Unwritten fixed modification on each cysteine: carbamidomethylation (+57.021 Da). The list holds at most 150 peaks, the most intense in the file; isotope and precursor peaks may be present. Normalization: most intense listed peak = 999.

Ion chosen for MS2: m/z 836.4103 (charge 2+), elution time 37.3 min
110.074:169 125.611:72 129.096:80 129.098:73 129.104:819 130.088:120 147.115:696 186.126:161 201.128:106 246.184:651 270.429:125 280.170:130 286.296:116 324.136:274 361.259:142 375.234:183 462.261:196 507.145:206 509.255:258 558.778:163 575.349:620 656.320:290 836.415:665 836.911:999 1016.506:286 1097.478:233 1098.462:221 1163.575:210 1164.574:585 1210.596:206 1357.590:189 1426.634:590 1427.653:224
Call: GKEGHFYYN(+0.98)ISEVK
Estimated confidence: firm, 99%
Mods: deamidation on N9
Precursor mass error: +7.2 ppm
Cleavages seen: 8 of 13
Species: Homo sapiens
Peak annotations:
836.911  prec++ isotope
129.104  y1-H2O+
147.115  y1+
836.415  prec++
246.184  y2+
575.349  y5+
1426.634  b12+
656.320  b6+
1016.506  y8+
324.136  EGH internal
509.255  b5+
1097.478  b9+
1163.575  y9+
462.261  y4+
375.234  y3+
110.074  H immonium
186.126  b2+
130.088  y1-NH3+

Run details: Material from Homo sapiens was analysed. Digestion of the proteins employed trypsin. Method used for fragmentation: HCD.